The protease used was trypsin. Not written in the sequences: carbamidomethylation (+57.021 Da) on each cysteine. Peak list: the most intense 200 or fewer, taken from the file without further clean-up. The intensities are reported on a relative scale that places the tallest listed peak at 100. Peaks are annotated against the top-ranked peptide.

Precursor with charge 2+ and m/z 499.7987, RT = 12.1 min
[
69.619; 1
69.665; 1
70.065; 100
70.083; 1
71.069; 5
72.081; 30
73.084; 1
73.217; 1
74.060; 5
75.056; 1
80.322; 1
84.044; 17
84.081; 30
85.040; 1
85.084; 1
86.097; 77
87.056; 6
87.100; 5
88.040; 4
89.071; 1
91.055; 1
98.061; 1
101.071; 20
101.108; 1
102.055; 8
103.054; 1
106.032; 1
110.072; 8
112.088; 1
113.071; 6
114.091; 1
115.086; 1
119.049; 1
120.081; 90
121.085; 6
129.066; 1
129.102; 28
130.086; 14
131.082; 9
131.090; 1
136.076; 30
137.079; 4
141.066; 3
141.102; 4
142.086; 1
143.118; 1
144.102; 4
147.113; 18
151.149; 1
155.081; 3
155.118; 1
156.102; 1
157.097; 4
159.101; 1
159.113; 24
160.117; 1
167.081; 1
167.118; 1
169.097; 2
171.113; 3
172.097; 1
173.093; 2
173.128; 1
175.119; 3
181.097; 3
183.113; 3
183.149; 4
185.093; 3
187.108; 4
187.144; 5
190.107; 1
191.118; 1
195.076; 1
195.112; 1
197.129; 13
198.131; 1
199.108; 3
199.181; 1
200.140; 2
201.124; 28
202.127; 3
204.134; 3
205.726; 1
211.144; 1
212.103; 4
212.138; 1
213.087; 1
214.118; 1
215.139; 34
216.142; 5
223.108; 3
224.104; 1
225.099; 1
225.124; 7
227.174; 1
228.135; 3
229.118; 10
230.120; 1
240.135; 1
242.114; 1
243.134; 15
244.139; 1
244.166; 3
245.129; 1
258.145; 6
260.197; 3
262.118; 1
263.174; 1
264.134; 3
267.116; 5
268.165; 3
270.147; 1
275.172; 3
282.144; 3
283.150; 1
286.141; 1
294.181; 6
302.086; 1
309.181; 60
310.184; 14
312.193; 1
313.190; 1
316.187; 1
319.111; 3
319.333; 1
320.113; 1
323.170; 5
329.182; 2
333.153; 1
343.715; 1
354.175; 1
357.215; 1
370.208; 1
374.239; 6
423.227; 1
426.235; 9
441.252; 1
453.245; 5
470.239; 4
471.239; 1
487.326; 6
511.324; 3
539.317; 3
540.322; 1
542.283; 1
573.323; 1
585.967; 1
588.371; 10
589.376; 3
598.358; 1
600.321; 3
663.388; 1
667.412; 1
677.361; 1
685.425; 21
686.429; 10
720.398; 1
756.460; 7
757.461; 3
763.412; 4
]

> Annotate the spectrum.
y1	147.113
y2	260.197
y3	374.239
y4	487.326
y4++	244.166
y5	588.371
y6	685.425
y7	756.460
b2	243.134
y1-H2O	129.102
y1-NH3	130.086
y3-NH3	357.215
y6-H2O	667.412
b2-H2O	225.124
a1	102.055
a2	215.139
int(APT)	270.147
int(PTL-H2O)	294.181
int(PTL)	312.193
int(TLN)	329.182
int(PTLN)	426.235
int(PTLNI)	539.317
immonium P	70.065
immonium T	74.060
immonium E-H2O	84.044
immonium K-NH3	84.081
immonium L/I	86.097
immonium N	87.056
immonium K	101.108
immonium P M+1	71.069
immonium K-NH3 M+1	85.084
immonium L/I M+1	87.100
y1-NH3 M+1	131.090
a2 M+1	216.142
b2 M+1	244.139
int(PTLNI) M+1	540.322
y5 M+1	589.376
y6 M+1	686.429
y7 M+1	757.461

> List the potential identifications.
ELAPTLNIK (99%)